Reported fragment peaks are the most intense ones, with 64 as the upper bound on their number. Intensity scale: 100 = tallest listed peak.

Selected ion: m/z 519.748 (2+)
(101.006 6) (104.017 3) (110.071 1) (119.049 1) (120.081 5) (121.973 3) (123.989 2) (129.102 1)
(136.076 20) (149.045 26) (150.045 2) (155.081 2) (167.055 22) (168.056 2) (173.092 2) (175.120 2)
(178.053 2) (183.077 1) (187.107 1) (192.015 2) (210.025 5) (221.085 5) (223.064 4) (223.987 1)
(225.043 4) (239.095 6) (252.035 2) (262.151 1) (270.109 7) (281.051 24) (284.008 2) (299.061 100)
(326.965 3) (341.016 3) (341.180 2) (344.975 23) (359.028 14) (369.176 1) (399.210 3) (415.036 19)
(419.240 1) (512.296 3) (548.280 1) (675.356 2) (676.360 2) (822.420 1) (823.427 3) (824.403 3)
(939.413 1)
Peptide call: VDFEEPFR
Probability correct: 90%
Modifications: none | Elemental formula: C48H67N11O15 | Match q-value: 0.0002 | Order not fixed by the main ion series: F3-E4, P6-F7
Identified fragments: 175.120 y(1) +R, 419.240 y(3) +PF, 548.280 y(4) +E, 824.403 y(6) +FE, 939.413 y(7) +D, 187.107 a(2), 120.081 imm. F

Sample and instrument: Digest: trypsin. Run on Orbitrap Fusion. Where isotope peaks gave a fragment's charge, it was converted to its singly charged m/z.